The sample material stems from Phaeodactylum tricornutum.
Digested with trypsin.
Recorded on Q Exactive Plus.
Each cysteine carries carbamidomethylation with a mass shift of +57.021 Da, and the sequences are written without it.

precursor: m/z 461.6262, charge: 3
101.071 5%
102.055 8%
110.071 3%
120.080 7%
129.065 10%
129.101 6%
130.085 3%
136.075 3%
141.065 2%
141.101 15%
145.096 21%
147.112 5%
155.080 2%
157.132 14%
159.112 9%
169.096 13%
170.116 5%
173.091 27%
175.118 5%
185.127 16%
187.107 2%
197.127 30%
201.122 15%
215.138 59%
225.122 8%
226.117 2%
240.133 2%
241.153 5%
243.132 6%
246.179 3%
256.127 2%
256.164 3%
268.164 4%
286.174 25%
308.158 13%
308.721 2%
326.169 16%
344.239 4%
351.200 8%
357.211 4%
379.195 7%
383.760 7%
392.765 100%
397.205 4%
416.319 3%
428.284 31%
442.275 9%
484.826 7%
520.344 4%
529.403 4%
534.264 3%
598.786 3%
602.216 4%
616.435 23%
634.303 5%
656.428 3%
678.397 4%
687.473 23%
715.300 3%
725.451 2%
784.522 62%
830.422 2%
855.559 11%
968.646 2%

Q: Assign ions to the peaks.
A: 147.11 (y1 +K), 246.18 (y2 +V), 416.32 (y3 +K(me3)), 529.40 (y4 +I), 616.44 (y5 +S), 308.72 (y5++), 687.47 (y6 +A), 344.24 (y6++), 784.52 (y7 +P), 392.77 (y7++), 855.56 (y8 +A), 428.28 (y8++), 968.65 (y9 +L), 484.83 (y9++), 520.34 (y10++ +A), 243.13 (b2 +EI), 129.10 (y1-H2O), 130.09 (y1-NH3), 383.76 (y7-H2O++), 225.12 (b2-H2O), 326.17 (b3-H2O), 397.21 (b4-H2O), 102.06 (a1), 215.14 (a2), 141.10 (internal AP-CO), 145.10 (internal TA-CO), 155.08 (internal TA-H2O), 157.13 (internal AL-CO), 169.10 (internal AP), 173.09 (internal TA), 185.13 (internal AL), 201.12 (internal SI), 240.13 (internal APA), 256.13 (internal PAS), 256.16 (internal ALA), 268.16 (internal ITA-H2O), 286.17 (internal ITA), 357.21 (internal TALA)

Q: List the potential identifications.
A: EITALAPASIK(me3)VK
Assignment confidence: 0.90
Competing matches: -

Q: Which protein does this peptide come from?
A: Actin (PTTT1_LOCUS22685, A0A8J9X3W5), residues 318 to 330 (not unique: other genes encoding it, 5).

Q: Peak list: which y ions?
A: y1, y2, y3, y4, y5, y6, y7, y8, y9 and y10.

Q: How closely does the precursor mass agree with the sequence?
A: Using the theoretical m/z of 461.6254, one obtains an error of +1.7 ppm.

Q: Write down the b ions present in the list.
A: b2.